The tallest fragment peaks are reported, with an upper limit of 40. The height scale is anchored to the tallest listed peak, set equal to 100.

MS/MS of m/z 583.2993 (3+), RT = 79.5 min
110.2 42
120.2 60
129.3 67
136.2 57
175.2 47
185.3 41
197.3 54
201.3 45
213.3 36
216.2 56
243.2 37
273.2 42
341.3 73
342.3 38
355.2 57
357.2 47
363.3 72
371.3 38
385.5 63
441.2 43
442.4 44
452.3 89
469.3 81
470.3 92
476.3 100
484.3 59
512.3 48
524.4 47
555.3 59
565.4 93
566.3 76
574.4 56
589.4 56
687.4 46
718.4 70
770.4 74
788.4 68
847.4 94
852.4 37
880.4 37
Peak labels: 175.2 y1 +R, 363.3 y3 +ST, 476.3 y4 +L, 589.4 y5 +I, 718.4 y6 +E, 847.4 y7 +E, 687.4 b6, 788.4 b7 +T, 110.2 immonium H, 136.2 immonium Y
Peptide matches: {"HLASDYTIEEILSTR": "99%"}
Modifications: none
Calculated mass: 1746.8788 Da
Matched intensity: 28%
Residues whose order the peaks leave open: H1-Y6, S13-T14

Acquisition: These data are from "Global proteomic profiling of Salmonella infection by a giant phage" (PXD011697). Species: Salmonella phage SPN3US. Conditions of this sample: material: cells; medium: M9CA medium with glucose. The digest was prepared with trypsin. The instrument in this experiment was Orbitrap Fusion Lumos. Fragment m/z values are accurate only to about 0.5.